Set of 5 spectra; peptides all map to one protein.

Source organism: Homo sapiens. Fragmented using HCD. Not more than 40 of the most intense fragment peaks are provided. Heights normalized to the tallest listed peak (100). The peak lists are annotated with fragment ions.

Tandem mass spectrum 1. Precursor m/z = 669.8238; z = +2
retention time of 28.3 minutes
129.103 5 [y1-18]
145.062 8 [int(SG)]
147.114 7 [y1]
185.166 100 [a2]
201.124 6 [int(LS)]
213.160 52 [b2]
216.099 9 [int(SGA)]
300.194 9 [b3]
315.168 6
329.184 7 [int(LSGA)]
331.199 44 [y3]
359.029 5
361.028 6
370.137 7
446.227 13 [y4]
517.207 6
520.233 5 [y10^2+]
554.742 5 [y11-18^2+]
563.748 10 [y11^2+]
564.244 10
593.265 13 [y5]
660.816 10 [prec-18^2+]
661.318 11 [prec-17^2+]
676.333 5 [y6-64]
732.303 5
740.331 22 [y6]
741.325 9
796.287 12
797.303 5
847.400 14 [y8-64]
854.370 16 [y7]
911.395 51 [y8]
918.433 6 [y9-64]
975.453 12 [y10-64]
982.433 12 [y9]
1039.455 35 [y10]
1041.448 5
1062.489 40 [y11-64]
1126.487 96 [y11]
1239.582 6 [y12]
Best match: VLSGAGNFM(ox)DPSK
Assignment confidence: 99%

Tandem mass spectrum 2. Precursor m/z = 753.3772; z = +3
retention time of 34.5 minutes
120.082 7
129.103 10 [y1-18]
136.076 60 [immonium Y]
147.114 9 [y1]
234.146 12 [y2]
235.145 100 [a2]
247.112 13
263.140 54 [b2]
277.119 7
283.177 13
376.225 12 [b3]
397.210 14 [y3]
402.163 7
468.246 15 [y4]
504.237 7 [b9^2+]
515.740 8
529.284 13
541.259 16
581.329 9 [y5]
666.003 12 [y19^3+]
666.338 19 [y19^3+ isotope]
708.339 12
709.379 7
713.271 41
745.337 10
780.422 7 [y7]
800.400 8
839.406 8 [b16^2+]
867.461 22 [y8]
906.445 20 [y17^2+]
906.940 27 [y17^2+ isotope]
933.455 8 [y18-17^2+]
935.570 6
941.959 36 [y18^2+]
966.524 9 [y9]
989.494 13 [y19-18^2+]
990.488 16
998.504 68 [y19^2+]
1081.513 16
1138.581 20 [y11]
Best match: YVLAGNHDHLGN(deam)VSAQIAYSK
Assignment confidence: 99%

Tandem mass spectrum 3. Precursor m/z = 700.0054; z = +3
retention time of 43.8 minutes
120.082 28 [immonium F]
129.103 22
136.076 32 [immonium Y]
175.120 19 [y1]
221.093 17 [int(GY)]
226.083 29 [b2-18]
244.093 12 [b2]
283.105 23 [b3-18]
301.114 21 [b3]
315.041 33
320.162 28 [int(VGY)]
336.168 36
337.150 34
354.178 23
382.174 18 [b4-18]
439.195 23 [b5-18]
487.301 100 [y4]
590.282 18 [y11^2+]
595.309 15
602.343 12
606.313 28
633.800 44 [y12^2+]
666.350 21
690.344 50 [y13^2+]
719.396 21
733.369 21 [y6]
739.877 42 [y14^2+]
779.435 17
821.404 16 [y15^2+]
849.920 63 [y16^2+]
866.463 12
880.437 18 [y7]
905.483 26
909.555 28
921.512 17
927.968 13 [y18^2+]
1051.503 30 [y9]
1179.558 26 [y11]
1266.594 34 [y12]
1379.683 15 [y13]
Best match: ENGVGYVLSGAGNFMDPSKR
Assignment confidence: 99%

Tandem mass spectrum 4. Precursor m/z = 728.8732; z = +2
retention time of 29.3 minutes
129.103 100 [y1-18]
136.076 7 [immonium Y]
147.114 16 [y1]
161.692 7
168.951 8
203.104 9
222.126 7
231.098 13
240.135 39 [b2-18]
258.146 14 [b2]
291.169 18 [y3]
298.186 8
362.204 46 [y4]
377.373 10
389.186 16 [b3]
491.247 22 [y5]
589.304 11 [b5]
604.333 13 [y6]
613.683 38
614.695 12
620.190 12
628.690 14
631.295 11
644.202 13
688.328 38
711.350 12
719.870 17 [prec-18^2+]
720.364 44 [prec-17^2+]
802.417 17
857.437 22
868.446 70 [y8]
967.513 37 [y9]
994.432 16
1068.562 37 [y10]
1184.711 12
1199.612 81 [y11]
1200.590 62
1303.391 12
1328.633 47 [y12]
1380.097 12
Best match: KEMTVTYIEASGK
Assignment confidence: 99%

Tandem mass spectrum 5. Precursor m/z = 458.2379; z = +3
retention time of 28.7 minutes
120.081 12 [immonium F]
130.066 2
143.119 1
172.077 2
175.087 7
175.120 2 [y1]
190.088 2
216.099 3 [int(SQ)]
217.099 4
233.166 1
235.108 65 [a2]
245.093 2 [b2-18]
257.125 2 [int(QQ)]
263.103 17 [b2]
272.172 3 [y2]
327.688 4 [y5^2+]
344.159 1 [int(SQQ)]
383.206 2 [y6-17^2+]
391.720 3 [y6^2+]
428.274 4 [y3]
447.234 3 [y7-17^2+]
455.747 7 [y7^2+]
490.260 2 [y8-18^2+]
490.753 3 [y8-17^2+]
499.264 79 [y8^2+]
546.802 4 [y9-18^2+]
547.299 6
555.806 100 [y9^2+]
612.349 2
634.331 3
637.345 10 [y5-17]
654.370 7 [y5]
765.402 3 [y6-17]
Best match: DFLSQQPERPR
Assignment confidence: 99%

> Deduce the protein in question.
Tartrate-resistant acid phosphatase type 5 (ACP5, P13686).

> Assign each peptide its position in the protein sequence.
YVLAGNHDHLGNVSAQIAYSK (105-125), DFLSQQPERPR (166-176), ENGVGYVLSGAGNFMDPSKR (250-269), VLSGAGNFMDPSK (256-268), KEMTVTYIEASGK (300-312).

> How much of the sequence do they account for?
20% of the protein: 65 of 325 residues.